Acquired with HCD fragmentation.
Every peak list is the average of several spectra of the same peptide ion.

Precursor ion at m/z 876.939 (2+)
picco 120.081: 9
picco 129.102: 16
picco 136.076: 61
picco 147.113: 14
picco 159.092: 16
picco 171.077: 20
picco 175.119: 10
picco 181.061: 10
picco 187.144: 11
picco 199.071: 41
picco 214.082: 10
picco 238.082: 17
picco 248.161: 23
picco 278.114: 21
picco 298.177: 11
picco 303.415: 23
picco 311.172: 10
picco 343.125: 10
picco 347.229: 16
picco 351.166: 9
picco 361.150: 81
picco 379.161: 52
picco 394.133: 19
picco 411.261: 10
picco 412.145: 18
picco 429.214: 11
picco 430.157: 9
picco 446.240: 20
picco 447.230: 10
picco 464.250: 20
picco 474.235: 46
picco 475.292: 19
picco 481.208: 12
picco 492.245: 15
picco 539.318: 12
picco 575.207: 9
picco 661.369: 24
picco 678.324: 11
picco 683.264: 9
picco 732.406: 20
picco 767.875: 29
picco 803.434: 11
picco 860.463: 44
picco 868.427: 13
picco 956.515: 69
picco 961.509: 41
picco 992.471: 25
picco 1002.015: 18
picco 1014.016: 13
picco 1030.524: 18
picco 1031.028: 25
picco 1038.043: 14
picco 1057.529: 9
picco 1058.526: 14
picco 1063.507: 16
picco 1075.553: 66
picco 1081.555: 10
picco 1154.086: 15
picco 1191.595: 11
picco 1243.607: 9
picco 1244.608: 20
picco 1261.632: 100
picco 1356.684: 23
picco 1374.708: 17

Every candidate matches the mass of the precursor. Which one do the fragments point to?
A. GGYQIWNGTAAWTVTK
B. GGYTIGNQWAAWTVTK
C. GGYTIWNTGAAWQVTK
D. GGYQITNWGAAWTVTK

Best fit: C
The number of matched b and y ions is 4 for A, 8 for B, 16 for C and 4 for D.

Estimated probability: 0.99
Identified fragments: 1261.632 y11+ | 361.150 b4-H2O+ | 1075.553 y10+ | 136.076 imm. Y | 379.161 b4+ | 474.235 b5-H2O+ | 860.463 y8+ | 961.509 y9+ | 661.369 y5+ | 248.161 y2+ | 278.114 b3+ | 464.250 a5+ | 1244.608 y11-NH3+ | 732.406 y6+ | 475.292 y4+ | 1374.708 y12+ | 347.229 y3+ | 129.102 y1-H2O+ | 159.092 imm. W | 492.245 b5+ | 1058.526 y10-NH3+ | 147.113 y1+ | 868.427 parent-NH3++ | 678.324 b6+ | 803.434 y7+ | 351.166 a4+